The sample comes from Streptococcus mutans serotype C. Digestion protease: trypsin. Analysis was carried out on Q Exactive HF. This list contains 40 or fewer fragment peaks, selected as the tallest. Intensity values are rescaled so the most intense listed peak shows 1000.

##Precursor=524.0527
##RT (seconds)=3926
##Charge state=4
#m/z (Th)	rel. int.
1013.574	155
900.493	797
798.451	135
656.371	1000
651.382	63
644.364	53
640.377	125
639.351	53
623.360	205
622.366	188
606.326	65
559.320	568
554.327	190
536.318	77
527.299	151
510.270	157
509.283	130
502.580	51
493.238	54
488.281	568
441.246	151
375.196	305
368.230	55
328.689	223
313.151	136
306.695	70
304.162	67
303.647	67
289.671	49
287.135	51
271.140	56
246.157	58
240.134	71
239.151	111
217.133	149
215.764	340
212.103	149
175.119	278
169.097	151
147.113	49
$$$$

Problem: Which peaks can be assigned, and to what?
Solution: 175.119 = y1, 304.162 = y2, 375.196 = y3, 488.281 = y4, 559.320 = y5, 656.371 = y6, 328.689 = y6(2+), 900.493 = y8, 1013.574 = y9, 527.299 = b5, 640.377 = b6, 287.135 = y2-17, 639.351 = y6-17, 239.151 = b2-18, 240.134 = b2-17, 509.283 = b5-18, 510.270 = b5-17, 622.366 = b6-18, 169.097 = internal-PA, 212.103 = internal-PN, 271.140 = internal-GVN, 313.151 = internal-PNT, 441.246 = internal-PNTK, 554.327 = internal-PNTKI, 651.382 = internal-PNTKIP

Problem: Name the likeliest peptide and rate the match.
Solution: {"QKGVNIPNTKIPFPALAER": "secure"}

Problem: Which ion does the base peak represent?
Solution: The peak at m/z 656.371 is assigned to y6, which represents the last 6 residues (PALAER), charge 1+.

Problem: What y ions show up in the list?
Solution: y1, y2, y3, y4, y5, y6, y8 and y9.

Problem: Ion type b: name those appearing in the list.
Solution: b5 and b6.